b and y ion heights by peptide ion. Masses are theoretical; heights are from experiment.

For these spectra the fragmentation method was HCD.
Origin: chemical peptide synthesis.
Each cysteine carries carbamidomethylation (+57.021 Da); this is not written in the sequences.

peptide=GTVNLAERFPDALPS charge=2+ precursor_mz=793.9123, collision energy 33
159.076	1	b2+
203.103	100	y2+
316.187	3	y3+
372.188	2	b4+
485.272	2	b5+
636.323	2	b12++
841.453	4	b8+
902.473	1	y8+
988.521	3	b9+
1031.516	3	y9+
1102.553	5	y10+
1200.601	11	b11+
1215.637	1	y11+
1271.638	13	b12+
1329.680	2	y12+
1384.722	20	b13+

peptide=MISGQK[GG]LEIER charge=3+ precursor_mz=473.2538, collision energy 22
175.119	3	y1+
245.132	15	b2+
304.162	4	y2+
332.164	2	b3+
380.195	1	b6++
417.246	9	y3+
436.737	1	b7++
451.259	3	y6++
517.244	1	b5+
543.799	6	y8++
546.288	17	y4+
587.315	100	y9++
643.857	26	y10++
659.372	12	y5+
759.382	2	b6+
901.510	4	y6+

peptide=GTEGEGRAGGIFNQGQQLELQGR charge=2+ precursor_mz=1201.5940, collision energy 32
175.119	23	y1+
232.140	18	y2+
360.199	14	y3+
473.283	55	y4+
602.326	16	y5+
687.306	23	b7+
715.410	14	y6+
758.343	11	b8+
843.468	11	y7+
844.393	5	b17++
965.006	100	y18++
985.470	14	b11+
1028.548	20	y9+
1058.038	93	y20++
1132.538	9	b12+
1156.607	18	y10+
1173.083	9	y22++
1246.581	11	b13+
1270.650	9	y11+
1374.640	9	b14+
1417.718	11	y12+
1431.661	9	b15+
1559.720	7	b16+
1644.845	14	y15+
1929.905	14	b19+

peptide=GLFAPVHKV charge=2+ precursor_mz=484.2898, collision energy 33
118.086	1	y1+
171.113	33	b2+
246.181	20	y2+
290.184	55	y5++
318.181	56	b3+
325.703	8	y6++
383.240	65	y3+
389.218	6	b4+
399.237	15	y7++
455.779	2	y8++
482.309	7	y4+
579.361	100	y5+
650.398	43	y6+
722.398	1	b7+
797.467	33	y7+

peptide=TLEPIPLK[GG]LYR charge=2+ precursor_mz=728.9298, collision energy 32
175.119	4	y1+
215.139	32	b2+
338.182	3	y2+
344.182	7	b3+
441.234	4	b4+
451.266	4	y3+
452.274	49	y6++
508.816	2	y7++
554.318	2	b5+
557.343	6	y8++
693.404	7	y4+
806.488	4	y5+
903.541	100	y6+
1016.625	5	y7+
1113.678	74	y8+
1242.720	15	y9+

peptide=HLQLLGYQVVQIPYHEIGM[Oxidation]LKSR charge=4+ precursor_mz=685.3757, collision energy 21
413.235	15	b7++
477.264	31	b8++
526.798	54	b9++
562.971	23	y14+++
576.332	31	b10++
595.994	8	y15+++
605.377	15	b5+
640.362	15	b11++
662.398	31	b6+
673.848	100	y11++
696.904	15	b12++
730.390	31	y12++
794.419	77	y13++
825.462	15	b7+
843.953	77	y14++
893.488	46	y15++
953.520	31	b8+
957.517	15	y16++
1052.589	23	b9+

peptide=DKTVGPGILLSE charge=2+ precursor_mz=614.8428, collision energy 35
148.060	42	y1+
235.092	100	y2+
244.129	12	b2+
345.177	7	b3+
348.177	9	y3+
384.716	4	b8++
441.258	4	b9++
444.245	9	b4+
461.261	5	y4+
497.800	1	b10++
501.267	4	b5+
574.345	1	y5+
631.366	2	y6+
655.341	10	b7+
728.419	7	y7+
768.425	27	b8+
785.440	8	y8+
881.509	25	b9+
994.593	9	b10+

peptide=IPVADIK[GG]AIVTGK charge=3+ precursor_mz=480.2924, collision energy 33
147.113	12	y1+
204.134	31	y2+
211.144	13	b2+
305.182	77	y3+
310.213	6	b3+
381.250	4	b4+
404.250	64	y4+
415.758	9	y7++
426.253	3	b7++
461.771	3	b8++
472.300	12	y8++
496.277	47	b5+
517.334	47	y5+
529.814	3	y9++
565.332	7	y10++
588.372	100	y6+
609.361	15	b6+
614.867	4	y11++
663.393	28	y12++
830.509	14	y7+
851.499	2	b7+
922.536	6	b8+
943.594	4	y8+
1058.620	7	y9+
1129.658	15	y10+
1228.726	1	y11+

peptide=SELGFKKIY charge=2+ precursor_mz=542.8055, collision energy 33
182.081	46	y1+
217.082	100	b2+
295.165	10	y2+
330.166	6	b3+
349.715	2	y5++
378.226	11	y6++
387.187	6	b4+
423.260	18	y3+
434.768	54	y7++
452.269	12	b8++
499.289	6	y8++
534.256	4	b5+
551.355	13	y4+
662.351	2	b6+
698.424	6	y5+
755.445	32	y6+
790.446	22	b7+
868.529	19	y7+
903.530	15	b8+

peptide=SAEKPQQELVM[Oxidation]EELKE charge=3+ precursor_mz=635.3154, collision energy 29
148.060	20	y1+
159.076	86	b2+
276.155	24	y2+
288.119	11	b3+
389.239	12	y3+
397.684	11	y6++
447.218	12	y7++
449.717	46	b8++
506.259	14	b9++
641.325	31	b6+
647.325	34	y5+
744.866	28	y12++
769.384	22	b7+
794.360	100	y6+
808.914	23	y13++
873.435	67	y14++
893.428	86	y7+
898.427	87	b8+
1006.513	40	y8+
1011.511	49	b9+
1110.579	23	b10+
1135.555	17	y9+

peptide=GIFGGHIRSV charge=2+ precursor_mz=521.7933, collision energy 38
118.086	1	y1+
171.113	15	b2+
205.118	3	y2+
306.185	23	y5++
334.696	15	y6++
361.219	18	y3+
363.206	29	y7++
419.738	1	b8++
436.741	25	y8++
474.303	32	y4+
611.362	14	y5+
668.384	30	y6+
725.405	100	y7+
872.474	82	y8+